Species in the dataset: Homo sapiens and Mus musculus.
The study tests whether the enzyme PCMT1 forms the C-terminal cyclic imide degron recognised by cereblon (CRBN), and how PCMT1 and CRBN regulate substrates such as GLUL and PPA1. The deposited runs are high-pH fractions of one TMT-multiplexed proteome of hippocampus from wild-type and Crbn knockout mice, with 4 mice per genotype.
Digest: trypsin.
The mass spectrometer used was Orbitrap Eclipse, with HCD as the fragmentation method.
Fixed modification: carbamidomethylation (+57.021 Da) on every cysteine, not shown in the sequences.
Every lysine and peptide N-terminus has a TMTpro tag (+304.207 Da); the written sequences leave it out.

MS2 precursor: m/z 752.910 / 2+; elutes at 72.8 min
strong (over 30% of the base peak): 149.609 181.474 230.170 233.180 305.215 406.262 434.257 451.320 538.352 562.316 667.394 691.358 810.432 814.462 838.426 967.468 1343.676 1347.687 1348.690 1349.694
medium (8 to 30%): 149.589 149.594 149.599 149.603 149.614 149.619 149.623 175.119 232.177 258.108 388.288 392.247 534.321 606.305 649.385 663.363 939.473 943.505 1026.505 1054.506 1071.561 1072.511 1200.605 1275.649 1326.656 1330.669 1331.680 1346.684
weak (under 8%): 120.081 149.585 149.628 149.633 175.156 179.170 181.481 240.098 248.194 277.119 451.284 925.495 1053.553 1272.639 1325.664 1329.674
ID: EQEFQ[Deamidated]SK [0.99]
Modified residues: deamidation on Q5; Chemical formula: C54[13C]14H107N11[15N]4O22; Share of listed intensity explained: 55%; Bond coverage: 6 of 6; Protein match: V-type proton ATPase subunit G 2 (Atp6v1g2, Q9WTT4); Protein's organism: Mus musculus; Precursor neutral mass: 1503.805 Da; Residues whose order the peaks leave open: none
Explained peaks:
451.320  y1
538.352  y2
667.394  y3
814.462  y4
943.505  y5
1071.561  y6
434.257  b1
562.316  b2
691.358  b3
838.426  b4
967.468  b5
1054.506  b6
649.385  y3-H2O
925.495  y5-H2O
1053.553  y6-H2O
406.262  a1
534.321  a2
663.363  a3
810.432  a4
939.473  a5
1026.505  a6
240.098  internal QE-H2O
258.108  internal QE
277.119  internal EF
120.081  F immonium
305.215  cleaved tag